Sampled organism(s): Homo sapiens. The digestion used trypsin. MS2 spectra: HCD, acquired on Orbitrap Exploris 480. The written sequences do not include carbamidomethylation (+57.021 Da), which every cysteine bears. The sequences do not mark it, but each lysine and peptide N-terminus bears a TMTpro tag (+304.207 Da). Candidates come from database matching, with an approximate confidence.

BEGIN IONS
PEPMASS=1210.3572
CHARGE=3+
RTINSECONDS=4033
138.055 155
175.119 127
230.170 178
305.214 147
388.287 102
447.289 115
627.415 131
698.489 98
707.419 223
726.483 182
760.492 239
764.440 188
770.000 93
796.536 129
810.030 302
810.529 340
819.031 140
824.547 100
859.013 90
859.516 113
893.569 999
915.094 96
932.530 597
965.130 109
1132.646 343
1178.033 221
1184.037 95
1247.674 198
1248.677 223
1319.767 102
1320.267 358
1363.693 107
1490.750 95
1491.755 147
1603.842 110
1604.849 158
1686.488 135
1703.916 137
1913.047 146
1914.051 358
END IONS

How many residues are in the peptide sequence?
It has 25 residues.

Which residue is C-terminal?
Arginine [R].

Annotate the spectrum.
y1 +R at 175.119; y6 at 707.419; y7 +G at 764.440; y9 +PA at 932.530; y11 +SL at 1132.646; y12 +D at 1247.674; y14 +QD at 1490.750; y15 +I at 1603.842; y18 +PIV at 1913.047; y22++ at 1319.767; b2 +SK at 824.547; b7++ at 859.013; b3-H3PO4 at 893.569; b3-H3PO4++ at 447.289; b6-H3PO4++ at 760.492; b7-H3PO4++ at 810.030; b9-H3PO4++ at 915.094; int. PPK at 627.415; int. PPKV at 726.483; cleaved tag at 305.214; b7-H3PO4++ M+1 at 810.529; b7++ M+1 at 859.516; y12 M+1 at 1248.677; y14 M+1 at 1491.755; y15 M+1 at 1604.849

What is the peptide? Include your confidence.
SKS[+79.9663]PPKVPIVIQDDSLPAGPPPQIR (near certain)